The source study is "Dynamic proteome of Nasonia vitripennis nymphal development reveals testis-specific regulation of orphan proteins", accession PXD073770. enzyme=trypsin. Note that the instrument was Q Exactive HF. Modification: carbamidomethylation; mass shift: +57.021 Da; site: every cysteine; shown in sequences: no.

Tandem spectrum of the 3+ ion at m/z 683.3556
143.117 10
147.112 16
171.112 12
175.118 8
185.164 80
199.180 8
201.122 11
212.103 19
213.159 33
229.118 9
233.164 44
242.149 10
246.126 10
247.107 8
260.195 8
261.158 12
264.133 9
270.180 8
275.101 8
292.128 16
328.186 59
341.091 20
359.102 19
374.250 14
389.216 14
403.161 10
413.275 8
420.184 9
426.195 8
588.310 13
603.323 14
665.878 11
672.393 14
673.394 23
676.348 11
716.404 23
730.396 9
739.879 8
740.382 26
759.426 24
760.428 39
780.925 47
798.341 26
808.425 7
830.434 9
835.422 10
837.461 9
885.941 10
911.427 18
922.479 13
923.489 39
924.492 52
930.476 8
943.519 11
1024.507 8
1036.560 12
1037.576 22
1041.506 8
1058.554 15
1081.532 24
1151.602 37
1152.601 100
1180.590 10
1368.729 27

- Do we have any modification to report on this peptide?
  No.

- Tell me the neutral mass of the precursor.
  M = (m/z − 1.00728) × 3 = 2047.045 Da.

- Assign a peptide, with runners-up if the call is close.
  FLQYQPNVDNILNDARK
Confidence: secure

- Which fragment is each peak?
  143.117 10 ?
147.112 16 y1
171.112 12 ?
175.118 8 ?
185.164 80 ?
199.180 8 ?
201.122 11 ?
212.103 19 ?
213.159 33 ?
229.118 9 ?
233.164 44 a2
242.149 10 ?
246.126 10 ?
247.107 8 ?
260.195 8 ?
261.158 12 b2
264.133 9 ?
270.180 8 ?
275.101 8 ?
292.128 16 ?
328.186 59 ?
341.091 20 ?
359.102 19 ?
374.250 14 y3
389.216 14 b3
403.161 10 ?
413.275 8 ?
420.184 9 int. QYQ
426.195 8 int. PNVD
588.310 13 ?
603.323 14 y5
665.878 11 ?
672.393 14 ?
673.394 23 ?
676.348 11 y12-17^2
716.404 23 y6
730.396 9 ?
739.879 8 y13-18^2
740.382 26 y13-17^2
759.426 24 ?
760.428 39 ?
780.925 47 ?
798.341 26 ?
808.425 7 ?
830.434 9 y14^2
835.422 10 ?
837.461 9 ?
885.941 10 y15-17^2
911.427 18 ?
922.479 13 ?
923.489 39 ?
924.492 52 ?
930.476 8 ?
943.519 11 y8
1024.507 8 ?
1036.560 12 ?
1037.576 22 ?
1041.506 8 ?
1058.554 15 y9
1081.532 24 ?
1151.602 37 ?
1152.601 100 ?
1180.590 10 ?
1368.729 27 y12

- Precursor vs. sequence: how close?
  The calculated m/z is 683.3568, so the error is -1.8 ppm.

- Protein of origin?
  Receptor expression-enhancing protein (100123339, A0A7M7GBX9), residues 148 to 164.

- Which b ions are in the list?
  b2 and b3.